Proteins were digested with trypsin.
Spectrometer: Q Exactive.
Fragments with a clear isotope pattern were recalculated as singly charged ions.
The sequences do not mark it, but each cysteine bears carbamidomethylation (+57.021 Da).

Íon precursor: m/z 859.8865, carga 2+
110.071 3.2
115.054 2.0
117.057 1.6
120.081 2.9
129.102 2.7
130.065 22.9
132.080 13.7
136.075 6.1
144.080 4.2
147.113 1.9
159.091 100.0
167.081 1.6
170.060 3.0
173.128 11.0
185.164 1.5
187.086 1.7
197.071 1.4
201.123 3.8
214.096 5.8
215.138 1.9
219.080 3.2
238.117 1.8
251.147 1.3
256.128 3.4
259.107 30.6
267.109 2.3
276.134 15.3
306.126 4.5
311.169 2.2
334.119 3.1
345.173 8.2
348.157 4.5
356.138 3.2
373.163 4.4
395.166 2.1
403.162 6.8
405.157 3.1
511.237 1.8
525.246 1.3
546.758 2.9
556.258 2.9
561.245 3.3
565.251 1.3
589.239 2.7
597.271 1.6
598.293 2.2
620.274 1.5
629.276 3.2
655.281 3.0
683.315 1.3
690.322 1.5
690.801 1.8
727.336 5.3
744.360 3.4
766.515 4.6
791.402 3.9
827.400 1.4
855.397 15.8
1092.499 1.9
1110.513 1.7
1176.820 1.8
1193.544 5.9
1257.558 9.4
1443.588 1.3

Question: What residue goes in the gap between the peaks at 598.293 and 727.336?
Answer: Observed difference: 129.043. Matching residue: glutamate (E). Residue mass: 129.043.

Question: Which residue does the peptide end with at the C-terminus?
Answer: That is alanine (A).

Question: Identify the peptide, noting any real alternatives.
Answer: SIM(+15.99)IHEQPSAM(+15.99)WWA 99%

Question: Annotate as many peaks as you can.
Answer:
ion	m/z
imm(H)	110.071
imm(W)	159.091
a2+	173.128
b2+	201.123
internal AM(+15.99)	219.080
internal PSA-H2O	238.117
internal IH	251.147
internal PSA	256.128
internal HE	267.109
y2+	276.134
internal M(+15.99)W-CO	306.126
internal M(+15.99)W	334.119
b3+	348.157
internal WW	373.163
internal HEQ	395.166
internal PSAM(+15.99)	403.162
internal AM(+15.99)W	405.157
b9-H2O++	511.237
b10-H2O++	546.758
internal PSAM(+15.99)W	589.239
b5+	598.293
b11-H2O++	620.274
b11++	629.276
b6+	727.336
b7-CH4SO+	791.402
a7+	827.400
b7+	855.397
b10-H2O+	1092.499
b10+	1110.513
b11+	1257.558

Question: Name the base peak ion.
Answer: The ion observed at m/z 159.091 is imm(W). It represents the immonium ion of tryptophan.

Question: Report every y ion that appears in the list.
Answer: y2.